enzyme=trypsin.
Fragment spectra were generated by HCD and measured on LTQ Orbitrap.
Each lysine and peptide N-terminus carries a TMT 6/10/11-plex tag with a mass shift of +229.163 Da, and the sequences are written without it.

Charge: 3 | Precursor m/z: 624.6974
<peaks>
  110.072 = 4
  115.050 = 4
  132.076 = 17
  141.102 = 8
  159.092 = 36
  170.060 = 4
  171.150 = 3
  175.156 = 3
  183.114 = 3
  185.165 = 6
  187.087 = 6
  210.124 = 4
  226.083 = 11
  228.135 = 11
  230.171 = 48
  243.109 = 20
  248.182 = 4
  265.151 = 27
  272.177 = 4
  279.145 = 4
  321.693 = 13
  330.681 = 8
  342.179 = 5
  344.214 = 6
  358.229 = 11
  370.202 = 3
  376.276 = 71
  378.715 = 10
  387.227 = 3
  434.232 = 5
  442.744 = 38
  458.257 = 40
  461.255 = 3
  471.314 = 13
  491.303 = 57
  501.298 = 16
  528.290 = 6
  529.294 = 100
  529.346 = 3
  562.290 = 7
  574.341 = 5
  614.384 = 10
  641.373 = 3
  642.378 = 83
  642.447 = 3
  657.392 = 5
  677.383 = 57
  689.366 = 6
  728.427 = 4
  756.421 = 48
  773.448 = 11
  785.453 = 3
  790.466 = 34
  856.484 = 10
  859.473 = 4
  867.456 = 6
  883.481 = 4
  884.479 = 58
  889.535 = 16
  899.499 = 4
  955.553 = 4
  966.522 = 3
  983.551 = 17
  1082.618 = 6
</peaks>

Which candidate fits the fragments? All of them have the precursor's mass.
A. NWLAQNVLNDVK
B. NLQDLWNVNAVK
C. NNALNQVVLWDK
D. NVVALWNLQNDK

Which one? C, NNALNQVVLWDK.

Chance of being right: 99%
Interpreted peaks: 529.29 is b_3 | 642.38 is b_4 | 376.28 is y_1 | 884.48 is b_6 | 491.30 is y_2 | 677.38 is y_3 | 230.17 is whole tag | 756.42 is b_5 | 458.26 is b_2 | 159.09 is imm W | 790.47 is y_4 | 243.11 is internal NQ | 983.55 is b_7 | 889.54 is y_5 | 501.30 is a_3 | 773.45 is y_4-NH3 | 228.14 is internal LN | 856.48 is a_6 | 614.38 is a_4 | 330.68 is y_3-NH3^2+ | 1082.62 is b_8 | 344.21 is b_1 | 867.46 is b_6-NH3 | 342.18 is internal NQV | 728.43 is a_5 | 955.55 is a_7 | 387.23 is y_4-NH3^2+ | 966.52 is b_7-NH3